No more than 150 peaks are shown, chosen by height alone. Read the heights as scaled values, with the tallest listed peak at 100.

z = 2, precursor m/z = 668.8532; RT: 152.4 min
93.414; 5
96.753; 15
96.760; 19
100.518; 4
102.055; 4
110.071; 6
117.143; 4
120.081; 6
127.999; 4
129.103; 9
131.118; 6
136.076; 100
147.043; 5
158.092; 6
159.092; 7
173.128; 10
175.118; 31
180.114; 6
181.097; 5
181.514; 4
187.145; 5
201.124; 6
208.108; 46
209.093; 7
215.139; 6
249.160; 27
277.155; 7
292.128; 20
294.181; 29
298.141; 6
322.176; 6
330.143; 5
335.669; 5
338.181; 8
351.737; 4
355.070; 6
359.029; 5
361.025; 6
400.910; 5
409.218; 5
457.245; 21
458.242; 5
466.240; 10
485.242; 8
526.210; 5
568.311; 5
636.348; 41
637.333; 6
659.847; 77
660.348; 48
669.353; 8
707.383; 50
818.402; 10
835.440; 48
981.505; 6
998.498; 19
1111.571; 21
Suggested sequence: QPLYQAGLQYR (99%)
Elemental formula: C61H93N17O17
Monoisotopic mass: 1335.6935 Da
Precursor mass error: -1.3 ppm
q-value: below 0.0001
Neutral mass: 1335.692 Da
Stretches of unproven order: Q1-P2, G7-L8
Matched peaks: immonium Y at 136.076, y(1)-NH3 at 158.092, y(1) at 175.118, b(2)-H2O at 208.108, b(2)-NH3 at 209.093, int. LY-CO at 249.160, int. LY at 277.155, int. YQ at 292.128, b(3)-NH3 at 322.176, y(2) at 338.181, y(3) at 466.240, b(4)-NH3 at 485.242, y(5) at 636.348, parent-H2O(2+) at 659.847, parent-H2O(2+) M+1 at 660.348, y(6) at 707.383, y(7)-NH3 at 818.402, y(7) at 835.440, b(9)-H2O at 981.505, y(8) at 998.498, y(9) at 1111.571

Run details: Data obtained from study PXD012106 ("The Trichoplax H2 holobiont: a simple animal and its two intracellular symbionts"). Material from Trichoplax sp. H2 was analysed. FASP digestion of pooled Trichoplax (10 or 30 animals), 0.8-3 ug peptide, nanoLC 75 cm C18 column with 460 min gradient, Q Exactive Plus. The sample: material: whole animals. The peptides come from proteins digested with trypsin. How were the ions fragmented? By HCD.